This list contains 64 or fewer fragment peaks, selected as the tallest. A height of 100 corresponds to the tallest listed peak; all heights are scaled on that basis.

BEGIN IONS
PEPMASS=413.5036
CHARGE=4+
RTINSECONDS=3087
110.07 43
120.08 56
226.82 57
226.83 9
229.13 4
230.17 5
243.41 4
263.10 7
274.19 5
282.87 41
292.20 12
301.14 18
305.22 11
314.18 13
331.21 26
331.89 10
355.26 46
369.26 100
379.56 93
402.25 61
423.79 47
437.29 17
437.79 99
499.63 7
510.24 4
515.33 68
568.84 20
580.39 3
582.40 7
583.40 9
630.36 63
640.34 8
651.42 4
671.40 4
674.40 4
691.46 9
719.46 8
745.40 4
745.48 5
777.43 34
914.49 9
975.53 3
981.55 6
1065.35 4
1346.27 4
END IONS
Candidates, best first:
- [TMTpro]-K[TMTpro]HFDLAGVR, 99%
PTMs: a TMTpro tag on the N-terminus and a TMTpro tag on K1 | Chemical formula: C63[13C]14H125N17[15N]4O18 | Monoisotopic mass: 1649.9863 Da | Matched intensity: 67% | Precursor neutral mass: 1649.985 Da | Residues whose order the peaks leave open: V8-R9
Peaks accounted for:
m/z 110.07: immonium H
m/z 120.08: immonium F
m/z 263.10: int. FD
m/z 274.19: y2
m/z 292.20: b2+++
m/z 305.22: whole tag
m/z 314.18: y3-NH3
m/z 331.21: y3
m/z 369.26: b1++
m/z 379.56: b4+++
m/z 402.25: y4
m/z 437.79: b2++
m/z 515.33: y5
m/z 568.84: b4++
m/z 630.36: y6
m/z 777.43: y7
m/z 914.49: y8

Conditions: Digestion: trypsin. The instrument used was Orbitrap Fusion Lumos.